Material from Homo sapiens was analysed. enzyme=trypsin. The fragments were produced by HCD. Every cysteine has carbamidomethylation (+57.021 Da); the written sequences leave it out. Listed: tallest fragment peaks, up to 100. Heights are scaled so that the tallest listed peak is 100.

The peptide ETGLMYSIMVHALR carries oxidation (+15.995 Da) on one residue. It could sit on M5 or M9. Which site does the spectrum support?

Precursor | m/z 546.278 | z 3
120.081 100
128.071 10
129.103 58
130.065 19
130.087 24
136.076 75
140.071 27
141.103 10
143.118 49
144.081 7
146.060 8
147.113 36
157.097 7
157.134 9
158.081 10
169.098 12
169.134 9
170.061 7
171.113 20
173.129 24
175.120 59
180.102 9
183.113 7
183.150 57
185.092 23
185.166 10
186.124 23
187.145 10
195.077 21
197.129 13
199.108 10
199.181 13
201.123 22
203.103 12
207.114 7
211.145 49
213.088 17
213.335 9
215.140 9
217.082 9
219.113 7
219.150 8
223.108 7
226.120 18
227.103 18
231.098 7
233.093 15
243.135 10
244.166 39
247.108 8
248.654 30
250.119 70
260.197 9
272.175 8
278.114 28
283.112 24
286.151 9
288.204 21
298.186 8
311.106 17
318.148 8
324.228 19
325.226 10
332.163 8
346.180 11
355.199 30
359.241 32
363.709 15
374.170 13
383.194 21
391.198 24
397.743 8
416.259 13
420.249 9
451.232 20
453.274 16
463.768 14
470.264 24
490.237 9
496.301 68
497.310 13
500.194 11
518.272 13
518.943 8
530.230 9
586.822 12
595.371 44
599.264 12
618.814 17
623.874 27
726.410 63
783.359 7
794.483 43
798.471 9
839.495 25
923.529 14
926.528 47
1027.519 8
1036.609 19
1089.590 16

Supporting ion data: y6 at 726.410, y7 at 839.495 and y8 at 926.528. Fit: M5, not M9. Modified at M5: ETGLM[+15.9949]YSIMVHALR.

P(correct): 0.99
Annotation:
136.076 immonium Y
175.120 y1
203.103 a2
213.088 b2-H2O
231.098 b2
248.654 y4++
288.204 y2
298.186 y5++
318.148 GLM[+15.9949] internal
332.163 SIM internal
355.199 y6-NH3++
359.241 y3
363.709 y6++
383.194 b4-H2O
420.249 y7++
463.768 y8++
496.301 y4
530.230 b5-H2O
595.371 y5
618.814 y10++
726.410 y6
839.495 y7
926.528 y8
1089.590 y9